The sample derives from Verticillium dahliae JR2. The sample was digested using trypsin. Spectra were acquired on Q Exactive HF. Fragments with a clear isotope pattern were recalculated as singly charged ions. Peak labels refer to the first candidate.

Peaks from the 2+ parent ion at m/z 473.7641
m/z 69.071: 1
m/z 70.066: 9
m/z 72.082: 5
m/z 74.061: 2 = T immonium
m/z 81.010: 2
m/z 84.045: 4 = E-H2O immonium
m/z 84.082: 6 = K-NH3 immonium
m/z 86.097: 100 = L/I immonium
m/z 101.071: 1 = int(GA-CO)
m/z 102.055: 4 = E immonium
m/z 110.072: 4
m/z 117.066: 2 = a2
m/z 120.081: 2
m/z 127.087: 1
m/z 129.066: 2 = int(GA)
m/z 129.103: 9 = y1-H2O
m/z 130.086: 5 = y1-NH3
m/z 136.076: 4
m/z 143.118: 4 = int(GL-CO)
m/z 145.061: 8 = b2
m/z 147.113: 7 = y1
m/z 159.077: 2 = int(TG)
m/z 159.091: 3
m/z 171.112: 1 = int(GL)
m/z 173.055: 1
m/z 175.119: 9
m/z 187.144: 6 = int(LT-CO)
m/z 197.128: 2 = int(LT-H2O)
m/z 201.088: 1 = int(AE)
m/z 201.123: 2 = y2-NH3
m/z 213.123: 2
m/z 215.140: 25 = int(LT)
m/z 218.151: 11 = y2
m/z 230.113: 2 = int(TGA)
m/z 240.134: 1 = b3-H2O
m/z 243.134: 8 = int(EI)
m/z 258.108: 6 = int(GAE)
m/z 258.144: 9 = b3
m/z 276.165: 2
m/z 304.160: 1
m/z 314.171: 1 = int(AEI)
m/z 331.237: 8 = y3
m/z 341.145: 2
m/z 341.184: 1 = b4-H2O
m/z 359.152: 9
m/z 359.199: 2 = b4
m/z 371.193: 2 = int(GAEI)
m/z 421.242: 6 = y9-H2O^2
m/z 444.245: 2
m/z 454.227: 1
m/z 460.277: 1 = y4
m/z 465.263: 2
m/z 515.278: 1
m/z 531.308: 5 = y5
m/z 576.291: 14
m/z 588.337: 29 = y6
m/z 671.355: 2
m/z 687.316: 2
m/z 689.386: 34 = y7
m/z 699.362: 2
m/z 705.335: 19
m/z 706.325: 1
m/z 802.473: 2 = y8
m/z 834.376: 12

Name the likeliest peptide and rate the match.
{"SGLTGAEIAK": "99%"}

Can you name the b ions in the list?
b2, b3 and b4.

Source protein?
L-lactate dehydrogenase (cytochrome) (BJF96_g183, A0A2J8DSS7), residues 5 to 14 (not unique: other genes encoding it, 1).

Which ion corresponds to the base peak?
m/z 86.097 is due to L/I immonium, that is, the immonium ion of leucine or isoleucine.

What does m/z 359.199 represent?
m/z: 359.199 | Ion: b4 | Description: the first 4 residues (SGLT), charge 1+